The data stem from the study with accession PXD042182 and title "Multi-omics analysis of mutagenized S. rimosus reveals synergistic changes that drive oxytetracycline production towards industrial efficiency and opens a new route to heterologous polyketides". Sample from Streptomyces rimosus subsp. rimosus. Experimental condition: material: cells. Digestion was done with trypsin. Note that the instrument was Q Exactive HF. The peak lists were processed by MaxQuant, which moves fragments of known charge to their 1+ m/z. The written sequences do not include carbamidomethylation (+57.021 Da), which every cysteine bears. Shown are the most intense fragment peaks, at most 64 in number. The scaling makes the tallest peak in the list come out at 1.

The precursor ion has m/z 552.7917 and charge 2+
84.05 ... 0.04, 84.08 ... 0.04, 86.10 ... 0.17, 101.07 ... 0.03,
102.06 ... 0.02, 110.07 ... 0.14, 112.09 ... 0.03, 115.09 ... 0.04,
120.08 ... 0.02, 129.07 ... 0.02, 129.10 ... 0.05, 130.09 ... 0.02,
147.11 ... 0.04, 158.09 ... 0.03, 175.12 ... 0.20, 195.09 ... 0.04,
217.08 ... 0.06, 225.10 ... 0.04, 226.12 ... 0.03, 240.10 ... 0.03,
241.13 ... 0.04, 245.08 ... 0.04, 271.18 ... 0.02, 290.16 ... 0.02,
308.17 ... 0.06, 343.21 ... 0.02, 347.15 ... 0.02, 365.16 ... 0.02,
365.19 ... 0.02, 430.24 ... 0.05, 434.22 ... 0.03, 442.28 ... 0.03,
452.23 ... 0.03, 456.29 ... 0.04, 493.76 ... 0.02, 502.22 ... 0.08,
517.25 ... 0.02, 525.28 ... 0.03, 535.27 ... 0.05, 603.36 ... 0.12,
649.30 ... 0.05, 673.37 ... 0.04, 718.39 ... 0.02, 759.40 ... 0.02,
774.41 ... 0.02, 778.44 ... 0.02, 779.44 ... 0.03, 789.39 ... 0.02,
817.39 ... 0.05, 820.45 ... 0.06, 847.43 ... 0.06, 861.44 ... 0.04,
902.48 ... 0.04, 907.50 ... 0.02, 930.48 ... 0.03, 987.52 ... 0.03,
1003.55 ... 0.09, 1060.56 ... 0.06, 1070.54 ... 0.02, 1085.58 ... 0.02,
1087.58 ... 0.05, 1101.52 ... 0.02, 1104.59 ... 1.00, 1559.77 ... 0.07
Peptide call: TREDFPALR - firm
Modifications: none; Molecular formula: C48H77N15O15; Calculated mass: 1103.5724 Da; Error: -3.2 ppm; Matched intensity: 54%; Backbone bonds with an ion: 6 of 8; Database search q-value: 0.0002; Precursor neutral mass: 1103.569 Da
Peaks accounted for: 1104.59 [parent]; 175.12 [y1]; 86.10 [imm(L/I)]; 603.36 [y5]; 847.43 [y7]; 817.39 [b7]; 649.30 [b5]; 902.48 [a8]; 456.29 [y4]; 241.13 [b2-17]; 84.05 [imm(E-18)]; 112.09 [imm(R-17)]; 930.48 [b8]; 158.09 [y1-17]; 718.39 [y6]; 102.06 [imm(E)]; 493.76 [y8-17^2]; 789.39 [a7]; 120.08 [imm(F)]; 271.18 [y2-17]